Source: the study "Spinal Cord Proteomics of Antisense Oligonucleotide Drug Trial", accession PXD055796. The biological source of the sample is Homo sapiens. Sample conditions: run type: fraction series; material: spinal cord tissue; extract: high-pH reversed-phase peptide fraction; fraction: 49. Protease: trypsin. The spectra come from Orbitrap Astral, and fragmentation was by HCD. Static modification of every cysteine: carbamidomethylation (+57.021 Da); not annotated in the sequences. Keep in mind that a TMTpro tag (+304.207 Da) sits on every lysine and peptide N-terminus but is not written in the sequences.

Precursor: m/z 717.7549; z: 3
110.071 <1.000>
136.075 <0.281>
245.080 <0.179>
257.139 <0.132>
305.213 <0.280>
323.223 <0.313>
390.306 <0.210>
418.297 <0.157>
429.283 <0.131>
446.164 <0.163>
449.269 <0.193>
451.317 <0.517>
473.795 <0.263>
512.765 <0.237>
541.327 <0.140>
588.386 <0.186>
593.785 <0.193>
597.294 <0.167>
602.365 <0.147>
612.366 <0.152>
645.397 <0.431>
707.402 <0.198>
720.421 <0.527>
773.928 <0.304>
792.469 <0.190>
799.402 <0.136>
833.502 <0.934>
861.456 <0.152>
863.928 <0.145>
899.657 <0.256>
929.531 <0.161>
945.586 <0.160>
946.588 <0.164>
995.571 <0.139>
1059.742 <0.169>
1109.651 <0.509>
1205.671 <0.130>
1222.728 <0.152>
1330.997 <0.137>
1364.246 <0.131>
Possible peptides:
  LSSAGLIYLHFGHK	0.99
Mods: only the fixed ones
Molecular formula: C89[13C]14H161N21[15N]4O24
Calculated mass: 2150.2497 Da
Error: -3.2 ppm
Bonds covered: 10 of 13
Protein match: MYG1 exonuclease (MYG1, Q9HB07)
Location: 129-142
Residues the ladder does not order: S2-G5
Ion assignments:
ion	m/z
Imm-H	110.071
Imm-Y	136.075
cleaved tag	305.213
a1	390.306
b1	418.297
y1	451.317
y2	588.386
y3	645.397
b5	720.421
y4	792.469
b6	833.502
y5	929.531
b7	946.588
b8	1109.651
y7	1205.671
b9	1222.728